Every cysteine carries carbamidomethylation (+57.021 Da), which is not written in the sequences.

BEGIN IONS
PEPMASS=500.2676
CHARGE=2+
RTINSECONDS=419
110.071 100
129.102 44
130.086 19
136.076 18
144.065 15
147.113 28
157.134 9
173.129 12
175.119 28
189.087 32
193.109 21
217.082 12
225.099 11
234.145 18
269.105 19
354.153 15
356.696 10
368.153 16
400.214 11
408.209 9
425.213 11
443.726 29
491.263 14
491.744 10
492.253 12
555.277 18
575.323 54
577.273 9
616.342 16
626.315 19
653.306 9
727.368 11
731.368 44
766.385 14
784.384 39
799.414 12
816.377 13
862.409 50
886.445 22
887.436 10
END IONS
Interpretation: LSSHPMLSK - almost certain, 99%
Modifications: none | Molecular formula: C43H74N12O13S | Theoretical neutral mass: 998.5219 Da | Precursor error: -1.3 ppm | Intensity explained: 49% | Source protein: Sorting nexin (snx5, A0A2U9CCB5) | Location: 145-153 | Taxon: Scophthalmus maximus | Neutral mass: 998.521 Da | Order not fixed by the main ion series: P5-M6
Marked peaks:
  110.071 imm(H)
  129.102 y1-H2O
  130.086 y1-NH3
  147.113 y1
  173.129 a2
  225.099 int. SH
  234.145 y2
  356.696 y6(2+)
  400.214 y7(2+)
  425.213 b4
  443.726 y8(2+)
  491.263 precursor-H2O(2+)
  575.323 y5
  653.306 b6
  766.385 b7
  799.414 y7
  886.445 y8
Apparently also in the isolation window: DTGTAFSSSK (2+), giving b2 217.082, y4 408.209, y5 555.277, y6 626.315, y8 784.384

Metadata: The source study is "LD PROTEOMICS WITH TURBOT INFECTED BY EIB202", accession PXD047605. The sample was prepared from Scophthalmus maximus. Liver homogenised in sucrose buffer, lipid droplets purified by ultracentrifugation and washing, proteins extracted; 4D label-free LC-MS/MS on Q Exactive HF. The sample was digested using trypsin. For these measurements the instrument was Q Exactive HF and fragmentation was done by HCD.